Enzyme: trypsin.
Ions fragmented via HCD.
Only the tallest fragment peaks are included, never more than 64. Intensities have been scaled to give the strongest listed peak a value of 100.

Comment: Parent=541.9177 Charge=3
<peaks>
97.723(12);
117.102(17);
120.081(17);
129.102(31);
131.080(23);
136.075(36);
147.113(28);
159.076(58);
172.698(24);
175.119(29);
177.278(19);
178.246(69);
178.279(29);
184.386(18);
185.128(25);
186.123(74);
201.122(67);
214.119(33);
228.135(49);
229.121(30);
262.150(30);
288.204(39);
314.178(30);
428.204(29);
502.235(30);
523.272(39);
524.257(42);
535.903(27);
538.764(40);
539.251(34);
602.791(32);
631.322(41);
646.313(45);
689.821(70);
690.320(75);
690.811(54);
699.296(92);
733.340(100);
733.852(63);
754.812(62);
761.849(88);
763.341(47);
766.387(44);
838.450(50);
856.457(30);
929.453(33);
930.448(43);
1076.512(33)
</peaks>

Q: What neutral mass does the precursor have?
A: 1622.731 Da = 3 × (m/z − 1.00728).

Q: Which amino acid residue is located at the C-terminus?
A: Arginine (R)

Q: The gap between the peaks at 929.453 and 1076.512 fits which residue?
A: Observed difference: 147.059. Matching residue: phenylalanine (F). Residue mass: 147.068.

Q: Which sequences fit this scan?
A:
1. TGSSSQFYDKFNSR [99%]

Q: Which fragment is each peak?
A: 120.08 = Imm-F | 131.08 = a2 | 136.08 = Imm-Y | 159.08 = b2 | 175.12 = y1 | 262.15 = y2 | 523.27 = y4 | 538.76 = y8++ | 602.79 = y9++ | 646.31 = y10++ | 689.82 = y11++ | 690.32 = y11++ M+1 | 733.34 = y12++ | 761.85 = y13++ | 766.39 = y6 | 929.45 = y7 | 1076.51 = y8

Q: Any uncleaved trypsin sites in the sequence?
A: 1 (after K10).